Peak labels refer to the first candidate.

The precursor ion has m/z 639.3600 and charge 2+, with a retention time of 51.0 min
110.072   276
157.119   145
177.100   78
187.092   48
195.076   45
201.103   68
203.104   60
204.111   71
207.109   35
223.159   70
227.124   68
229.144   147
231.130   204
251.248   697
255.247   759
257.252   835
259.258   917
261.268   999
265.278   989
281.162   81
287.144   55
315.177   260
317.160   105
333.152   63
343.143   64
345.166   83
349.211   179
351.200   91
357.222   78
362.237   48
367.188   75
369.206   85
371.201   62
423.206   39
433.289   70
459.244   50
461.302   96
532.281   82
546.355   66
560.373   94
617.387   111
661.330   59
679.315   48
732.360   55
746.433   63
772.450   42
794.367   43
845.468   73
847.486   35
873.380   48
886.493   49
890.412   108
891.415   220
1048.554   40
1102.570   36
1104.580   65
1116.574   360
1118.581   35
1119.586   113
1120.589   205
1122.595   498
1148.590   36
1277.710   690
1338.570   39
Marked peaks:
532.28  y6
661.33  y7
732.36  y8
362.24  b1
546.36  b3
617.39  b4
746.43  b5
847.49  b6
886.49  b7-H2O
1277.71  p
Leading candidate: (+304.21)-GALAETGAGAR
Probability correct: 0.90
Modifications: a TMTpro tag on the N-terminus | Formula: C47[13C]7H93N15[15N]2O18 | Error: -0.4 ppm | Matched intensity: 11% | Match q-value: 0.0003 | Protein match: Small ribosomal subunit protein uS5m (Mrps5, G3H025) | Taxon: Cricetulus griseus | Measured neutral mass: 1276.705 Da
Probable second peptide in the scan: (+304.21)-GVVPDNHPNC(+57.02)VSSAR (3+, m/z 638.32): b2 461.30, b3 560.37, y6 679.32, b5 772.45, y8 890.41

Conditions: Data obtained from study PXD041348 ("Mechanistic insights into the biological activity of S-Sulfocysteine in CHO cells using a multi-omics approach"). Origin (species): Cricetulus griseus. The sample: run type: fraction series; strain: CHO-K1 GS; material: cells; extract: tryptic peptides, high pH reversed-phase fraction; fraction: fraction 2. Protease used: trypsin. Instrument used: timsTOF Pro.